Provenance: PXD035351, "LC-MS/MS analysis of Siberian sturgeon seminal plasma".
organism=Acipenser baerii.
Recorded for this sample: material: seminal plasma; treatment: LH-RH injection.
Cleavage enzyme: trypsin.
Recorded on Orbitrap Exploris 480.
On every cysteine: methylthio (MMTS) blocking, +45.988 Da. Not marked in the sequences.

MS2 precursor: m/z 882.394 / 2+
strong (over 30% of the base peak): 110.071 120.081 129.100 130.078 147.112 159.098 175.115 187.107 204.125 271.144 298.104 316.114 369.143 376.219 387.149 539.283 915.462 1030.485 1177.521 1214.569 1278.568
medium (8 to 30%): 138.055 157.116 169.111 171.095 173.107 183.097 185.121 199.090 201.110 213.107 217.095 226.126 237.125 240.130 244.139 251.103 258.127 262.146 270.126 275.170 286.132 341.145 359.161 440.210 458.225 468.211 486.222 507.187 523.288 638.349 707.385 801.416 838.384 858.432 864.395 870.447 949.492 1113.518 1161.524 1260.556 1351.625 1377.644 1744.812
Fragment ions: 147.112: y1; 187.107: y2-NH3; 275.170: y3; 298.104: b3-H2O; 316.114: b3; 369.143: b4-H2O; 376.219: y4; 387.149: b4; 458.225: y9²⁺; 468.211: b5-H2O; 486.222: b5; 539.283: y5; 638.349: y6; 801.416: y7; 858.432: y8; 915.462: y9; 1030.485: y10; 1113.518: y11-CH4SO; 1177.521: y11; 1214.569: y12-CH4SO; 1260.556: y12-H2O; 1278.568: y12; 1377.644: y13
ID: EADAVTM(+15.99)DGGYVYTAGK 0.99
Elemental formula: C75H114N18O29S | Intensity explained: 46% | Cleavages seen: 13 of 16 | Stretches of unproven order: E1-D3, A15-G16